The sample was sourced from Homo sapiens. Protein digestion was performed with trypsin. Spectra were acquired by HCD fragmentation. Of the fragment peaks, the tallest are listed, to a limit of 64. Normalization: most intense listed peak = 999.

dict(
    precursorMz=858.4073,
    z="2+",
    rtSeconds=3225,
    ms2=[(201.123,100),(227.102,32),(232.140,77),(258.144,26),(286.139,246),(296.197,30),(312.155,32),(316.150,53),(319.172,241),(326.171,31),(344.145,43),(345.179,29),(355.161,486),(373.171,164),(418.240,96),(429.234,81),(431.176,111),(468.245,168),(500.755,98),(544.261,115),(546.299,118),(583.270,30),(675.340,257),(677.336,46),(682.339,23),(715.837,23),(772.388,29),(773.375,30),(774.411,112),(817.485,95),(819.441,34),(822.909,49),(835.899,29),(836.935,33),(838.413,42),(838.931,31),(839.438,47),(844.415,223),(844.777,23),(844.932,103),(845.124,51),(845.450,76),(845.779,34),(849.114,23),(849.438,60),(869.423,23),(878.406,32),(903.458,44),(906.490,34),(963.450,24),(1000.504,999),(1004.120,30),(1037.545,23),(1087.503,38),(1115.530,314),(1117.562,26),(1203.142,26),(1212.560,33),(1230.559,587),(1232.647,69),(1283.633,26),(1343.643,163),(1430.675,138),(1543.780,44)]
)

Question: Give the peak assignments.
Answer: 232.140 y2, 319.172 y3, 418.240 y4, 546.299 y5, 675.340 y6, 774.411 y7, 903.458 y8, 1000.504 y9, 500.755 y9 2+, 1115.530 y10, 1230.559 y11, 1343.643 y12, 1430.675 y13, 715.837 y13 2+, 772.388 y14 2+, 286.139 b2, 373.171 b3, 355.161 b3-H2O, 468.245 b4-H2O, 583.270 b5-H2O, 258.144 a2, 345.179 a3, 201.123 internal LS, 227.102 internal PE, 316.150 internal SLD, 326.171 internal PEV, 344.145 internal LDD, 429.234 internal LSLD, 431.176 internal SLDD, 682.339 internal PEVEQV

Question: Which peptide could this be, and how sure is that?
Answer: (carb)-ELSLDDPEVEQVSGR [99%]

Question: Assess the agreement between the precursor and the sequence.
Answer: The calculated m/z is 858.4078, so the error is -0.5 ppm.

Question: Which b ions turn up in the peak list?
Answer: b2 and b3.

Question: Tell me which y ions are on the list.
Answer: y2, y3, y4, y5, y6, y7, y8, y9, y10, y11, y12, y13 and y14.

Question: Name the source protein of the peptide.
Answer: Alanyl-tRNA editing protein Aarsd1 (AARSD1, Q9BTE6), residues 172 to 186.